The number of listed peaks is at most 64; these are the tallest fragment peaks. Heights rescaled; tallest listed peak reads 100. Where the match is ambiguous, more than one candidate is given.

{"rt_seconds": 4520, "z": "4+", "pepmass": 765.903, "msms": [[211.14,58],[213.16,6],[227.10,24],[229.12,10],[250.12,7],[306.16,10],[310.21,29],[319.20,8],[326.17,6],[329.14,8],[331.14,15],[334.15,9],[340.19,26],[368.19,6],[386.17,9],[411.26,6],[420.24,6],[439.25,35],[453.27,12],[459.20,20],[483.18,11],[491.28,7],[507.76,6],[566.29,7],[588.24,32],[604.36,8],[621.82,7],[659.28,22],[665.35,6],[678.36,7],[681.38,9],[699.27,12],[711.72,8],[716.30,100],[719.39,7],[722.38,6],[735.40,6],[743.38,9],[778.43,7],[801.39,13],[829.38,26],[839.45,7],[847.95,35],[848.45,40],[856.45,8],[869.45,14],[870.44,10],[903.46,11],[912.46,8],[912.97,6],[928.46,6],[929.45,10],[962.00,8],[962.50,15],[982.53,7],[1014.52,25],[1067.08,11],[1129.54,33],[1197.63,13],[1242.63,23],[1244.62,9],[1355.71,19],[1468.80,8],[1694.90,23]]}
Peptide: (+57.02)-IC(+57.02)QEAGLVPIVEPEILIDGTHDLATTAK
Est. probability: 90%
Mods: carbamidomethylation on the N-terminus and carbamidomethylation on C2 | Chemical formula: C134H222N34O45S | Calculated monoisotopic mass: 3059.5849 Da | Share of listed intensity explained: 83% | Bonds covered: 20 of 27 | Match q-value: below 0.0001 | Species: Phaeodactylum tricornutum | Precursor neutral mass: 3059.583 Da | Order not shown by the fragments: I1-C2, P9-I10, V11-E12, P13-E14, G19-T20, T26-K28
What each peak is:
211.14,int. PI
213.16,int. LV
227.10,int. EP
229.12,int. VE
310.21,int. LVP
319.20,y3
326.17,int. VEP
329.14,int. QEA
331.14,b2
340.19,int. PEI
386.17,int. QEAG
420.24,y4
439.25,int. PIVE
453.27,int. PEIL
459.20,b3
491.28,y5
507.76,y10^2
588.24,b4
604.36,y6
621.82,y12^2
659.28,b5
665.35,int. PIVEPE
678.36,y13^2
681.38,int. PEILID
699.27,b6-NH3
711.72,y20^3
716.30,b6
719.39,y7
801.39,a7
829.38,b7
847.95,y16^2
848.45,y16^2+i
856.45,y8
903.46,y17-H2O^2
928.46,b8
962.00,y18^2
962.50,y18^2+i
1014.52,y10
1067.08,y20^2
1129.54,y11
1242.63,y12
1355.71,y13
1468.80,y14
1694.90,y16

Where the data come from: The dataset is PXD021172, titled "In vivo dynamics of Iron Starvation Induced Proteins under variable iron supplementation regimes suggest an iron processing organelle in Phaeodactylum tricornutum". This one is from Phaeodactylum tricornutum. Recorded for this sample: material: cells. The digest was prepared with trypsin. Recorded on Q Exactive Plus.